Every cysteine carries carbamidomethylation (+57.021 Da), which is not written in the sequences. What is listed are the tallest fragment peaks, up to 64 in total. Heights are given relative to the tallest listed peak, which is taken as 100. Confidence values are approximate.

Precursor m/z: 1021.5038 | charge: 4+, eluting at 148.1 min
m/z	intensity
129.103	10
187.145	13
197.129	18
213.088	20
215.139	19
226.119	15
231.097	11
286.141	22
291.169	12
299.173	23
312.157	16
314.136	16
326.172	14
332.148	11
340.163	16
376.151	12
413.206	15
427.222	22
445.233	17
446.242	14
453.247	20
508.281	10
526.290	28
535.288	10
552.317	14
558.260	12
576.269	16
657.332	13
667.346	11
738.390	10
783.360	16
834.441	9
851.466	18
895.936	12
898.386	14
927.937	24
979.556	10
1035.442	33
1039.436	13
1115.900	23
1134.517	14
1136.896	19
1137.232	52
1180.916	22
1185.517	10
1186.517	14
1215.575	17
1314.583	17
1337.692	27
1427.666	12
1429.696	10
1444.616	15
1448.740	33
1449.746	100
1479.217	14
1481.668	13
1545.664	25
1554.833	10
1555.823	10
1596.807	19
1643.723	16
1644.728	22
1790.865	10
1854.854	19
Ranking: {"LTETVMPQNLVDALKPDYVTPLVTYM(+15.99)VHDSFEESGK": "90%"}
Modifications: oxidation on M26 | Calculated mass: 4081.9904 Da | Mass error: -1.1 ppm | Matched intensity: 53% | Backbone bonds with an ion: 13 of 35 | Protein's organism: Caenorhabditis elegans | Stretches of unproven order: L1-T2, E3-T4, V5-M6, P7-K15, P16-T20, P21-L22, Y25-M26, S30-E33, S34-K36
Marked peaks: 129.103 y1-H2O; 187.145 a2; 197.129 b2-H2O; 215.139 b2; 286.141 int VDA; 291.169 y3; 314.136 int TET-H2O; 326.172 b3-H2O; 332.148 int TET; 340.163 int PQN; 376.151 int PDY; 427.222 b4-H2O; 445.233 b4; 453.247 int PQNL; 526.290 b5-H2O; 552.317 int PQNLV; 576.269 int PDYVT; 657.332 b6-H2O; 667.346 int PQNLVD; 783.360 y7; 895.936 y16-CH4SO²⁺; 898.386 y8; 927.937 y16²⁺; 1035.442 y9; 1134.517 y10; 1136.896 y30³⁺; 1137.232 y30³⁺ isotope; 1215.575 y21²⁺; 1444.616 y12; 1481.668 y13-CH4SO; 1545.664 y13; 1644.728 y14; 1790.865 y16-CH4SO; 1854.854 y16

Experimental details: The material is from Caenorhabditis elegans. Conditions of this sample: material: whole body; genotype: wild type; treatment: Escherichia coli OP50 (control); time: 12 h post L4 (young adult); medium: peptone-free medium plates. Proteolysis was carried out with trypsin. Instrument: Orbitrap Fusion Lumos; fragmentation: HCD.